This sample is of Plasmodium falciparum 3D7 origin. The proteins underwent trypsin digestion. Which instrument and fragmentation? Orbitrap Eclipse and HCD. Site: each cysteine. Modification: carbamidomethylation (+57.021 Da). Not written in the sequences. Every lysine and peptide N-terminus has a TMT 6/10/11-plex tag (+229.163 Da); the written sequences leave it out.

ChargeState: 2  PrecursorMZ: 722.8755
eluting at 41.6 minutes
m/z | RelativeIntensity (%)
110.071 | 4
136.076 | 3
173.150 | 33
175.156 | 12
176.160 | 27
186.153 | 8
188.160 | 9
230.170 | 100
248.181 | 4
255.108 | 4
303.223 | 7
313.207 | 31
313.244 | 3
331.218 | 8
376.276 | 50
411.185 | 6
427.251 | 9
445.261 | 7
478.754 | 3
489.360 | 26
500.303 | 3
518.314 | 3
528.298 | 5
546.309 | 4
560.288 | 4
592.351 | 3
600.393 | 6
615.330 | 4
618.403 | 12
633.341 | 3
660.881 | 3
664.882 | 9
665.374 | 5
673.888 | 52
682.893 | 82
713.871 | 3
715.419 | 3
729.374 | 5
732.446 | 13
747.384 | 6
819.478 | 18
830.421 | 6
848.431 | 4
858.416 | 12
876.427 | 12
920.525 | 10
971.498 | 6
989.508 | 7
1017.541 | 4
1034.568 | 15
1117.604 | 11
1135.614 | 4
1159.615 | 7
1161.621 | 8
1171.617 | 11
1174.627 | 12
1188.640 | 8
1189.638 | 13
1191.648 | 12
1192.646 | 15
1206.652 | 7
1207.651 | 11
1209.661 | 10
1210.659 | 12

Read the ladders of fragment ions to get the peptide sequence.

The precursor's neutral mass is 1443.736 Da, given m/z 722.8755 and charge 2+.

y series, reading in from the C-terminus, initial value water plus a proton (19.018):
y1 376.276: +357.258 = K(+229.16)
y2 489.360: +113.084 = L/I
y3 618.403: +129.043 = E
y4 732.446: +114.043 = N
y5 819.478: +87.032 = S
y6 920.525: +101.047 = T
y7 1034.568: +114.043 = N
Delta mass, final y ion to intact peptide (MH+): 410.18 = T(+79.97) with the terminal +229.16

The peptide matched here is T(+79.97)NTSNELK; its mass is calculated as 1443.738 Da. Telling L from I takes more than these masses.

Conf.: firm
Fragment ions:
- 376.276: y1
- 489.360: y2
- 618.403: y3
- 732.446: y4
- 819.478: y5
- 920.525: y6
- 1034.568: y7
- 411.185: b1
- 600.393: y3-H2O
- 715.419: y4-NH3
- 1017.541: y7-NH3
- 427.251: b2-H3PO4
- 528.298: b3-H3PO4
- 615.330: b4-H3PO4
- 729.374: b5-H3PO4
- 858.416: b6-H3PO4
- 971.498: b7-H3PO4
- 673.888: precursor-H3PO4²⁺
- 713.871: precursor-H2O²⁺
- 230.170: intact tag